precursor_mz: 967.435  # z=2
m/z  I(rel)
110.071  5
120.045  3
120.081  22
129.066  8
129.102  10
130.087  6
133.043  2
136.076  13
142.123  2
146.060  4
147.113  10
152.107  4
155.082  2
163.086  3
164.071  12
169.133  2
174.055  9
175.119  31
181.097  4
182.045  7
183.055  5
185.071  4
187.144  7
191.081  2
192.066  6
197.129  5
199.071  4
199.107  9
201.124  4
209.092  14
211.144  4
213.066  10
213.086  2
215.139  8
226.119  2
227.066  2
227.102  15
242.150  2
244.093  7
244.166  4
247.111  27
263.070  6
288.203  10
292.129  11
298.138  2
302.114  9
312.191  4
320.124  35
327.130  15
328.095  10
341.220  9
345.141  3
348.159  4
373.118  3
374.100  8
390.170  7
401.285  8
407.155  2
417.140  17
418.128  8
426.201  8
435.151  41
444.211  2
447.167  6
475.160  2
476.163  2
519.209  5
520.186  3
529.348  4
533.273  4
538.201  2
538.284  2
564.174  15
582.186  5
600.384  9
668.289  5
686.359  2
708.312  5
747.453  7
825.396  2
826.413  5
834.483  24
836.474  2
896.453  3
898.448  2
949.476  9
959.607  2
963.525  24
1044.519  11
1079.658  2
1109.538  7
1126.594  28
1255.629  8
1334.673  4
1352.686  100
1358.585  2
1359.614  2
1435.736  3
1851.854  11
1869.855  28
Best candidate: [Formyl]-YQDM[Oxidation]PEYESFAQLLR, likely
Interpreted peaks:
m/z 1352.686: y11
m/z 435.151: b3
m/z 320.124: b2
m/z 175.119: y1
m/z 1126.594: y9
m/z 963.525: y8
m/z 834.483: y7
m/z 120.081: immonium F
m/z 417.140: b3-H2O
m/z 227.102: int PE
m/z 564.174: b4-H2O
m/z 209.092: int PE-H2O
m/z 136.076: immonium Y
m/z 164.071: a1
m/z 292.129: a2
m/z 288.203: y2
m/z 600.384: y5
m/z 302.114: b2-H2O
m/z 199.107: int PE-CO
m/z 401.285: y3
m/z 1255.629: y10
m/z 418.128: b3-NH3
m/z 244.093: int QD
m/z 747.453: y6
m/z 192.066: b1
m/z 263.070: int DM[Oxidation]
m/z 582.186: b4
m/z 519.209: int PEYE
m/z 529.348: y4
m/z 1334.673: y11-H2O
m/z 242.150: int QL
m/z 407.155: a3

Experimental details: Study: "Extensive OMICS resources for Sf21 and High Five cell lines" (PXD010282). Organisms in this study: Spodoptera frugiperda and Trichoplusia ni. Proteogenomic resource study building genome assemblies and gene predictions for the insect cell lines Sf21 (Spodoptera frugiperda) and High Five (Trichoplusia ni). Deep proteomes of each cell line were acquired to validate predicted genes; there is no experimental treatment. Sample conditions: strain: Sf21; material: cells; extract: tryptic peptides, high pH reversed-phase prefractionated; method: MaxQuant Andromeda peak list, HCD FTMS. Protein digestion was performed with trypsin. Processing: isotope clusters collapsed and converted to charge 1; other peaks left as measured.